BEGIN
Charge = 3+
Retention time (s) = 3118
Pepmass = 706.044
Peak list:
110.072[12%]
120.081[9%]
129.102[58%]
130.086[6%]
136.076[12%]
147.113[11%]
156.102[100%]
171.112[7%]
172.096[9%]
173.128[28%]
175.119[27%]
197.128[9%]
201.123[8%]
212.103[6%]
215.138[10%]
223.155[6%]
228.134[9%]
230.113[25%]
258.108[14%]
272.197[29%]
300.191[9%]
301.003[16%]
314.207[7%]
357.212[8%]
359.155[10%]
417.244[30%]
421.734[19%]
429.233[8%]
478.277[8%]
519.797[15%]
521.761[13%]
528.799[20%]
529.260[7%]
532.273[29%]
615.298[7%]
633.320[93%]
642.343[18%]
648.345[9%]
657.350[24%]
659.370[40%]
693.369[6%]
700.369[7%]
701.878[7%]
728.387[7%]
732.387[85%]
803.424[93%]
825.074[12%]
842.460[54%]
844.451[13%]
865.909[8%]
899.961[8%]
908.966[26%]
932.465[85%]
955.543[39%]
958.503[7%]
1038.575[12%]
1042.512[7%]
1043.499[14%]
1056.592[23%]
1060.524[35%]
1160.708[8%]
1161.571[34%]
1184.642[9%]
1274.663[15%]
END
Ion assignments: y5 = 633.320 | y7 = 803.424 | y6 = 732.387 | y8 = 932.465 | b7 = 842.460 | b8 = 955.543 | y9 = 1060.524 | y10 = 1161.571 | y3 = 417.244 | y4 = 532.273 | int. VT-CO = 173.128 | y1 = 175.119 | int. TQ = 230.113 | b11++ = 657.350 | b9 = 1056.592 | b9++ = 528.799 | b7++ = 421.734 | b6 = 642.343 | y11 = 1274.663 | b9-H2O++ = 519.797 | y9-NH3 = 1043.499 | int. QE = 258.108 | y9-H2O++ = 521.761 | b9-H2O = 1038.575 | int. LT = 215.138 | int. TQE = 359.155 | b10 = 1184.642 | b11-H2O++ = 648.345 | int. LT-H2O = 197.128 | int. VT = 201.123 | int. DLK[+72.0211] = 429.233 | b3 = 357.212 | b8++ = 478.277 | b5 = 529.260 | parent-NH3+++ = 700.369 | y9-H2O = 1042.512 | int. LK[+72.0211] = 314.207 | int. AV = 171.112 | int. TQ-H2O = 212.103
Match: KVEGDLK[+72.0211]LTQEAVTDLER, 0.80; K[+72.0211]VEGDLKLTQEAVTDLER, 0.10
These differ only in where the modification sits.
Observed mass: 2115.110 Da

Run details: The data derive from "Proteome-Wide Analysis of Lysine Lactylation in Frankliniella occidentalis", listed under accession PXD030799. Taxonomy: Frankliniella sp. BIOUG14947-G11. Survey of lysine lactylation across the proteome of the western flower thrips, a vector of plant viruses. Whole thrips proteins were digested and lactylated peptides were enriched with an anti-lactyllysine antibody; there are no experimental groups. Whole thrips ground in liquid nitrogen, urea lysis, TCA precipitation, trypsin digestion, anti-L-lactyllysine antibody immunoaffinity enrichment; nanoLC reversed-phase C18, 60 min gradient, Orbitrap data-dependent MS/MS (HCD). Recorded for this sample: material: whole insect; extract: anti-lactyllysine immunoaffinity enrichment. For digestion, trypsin was used. Acquisition details: instrument Q Exactive HF, fragmentation HCD.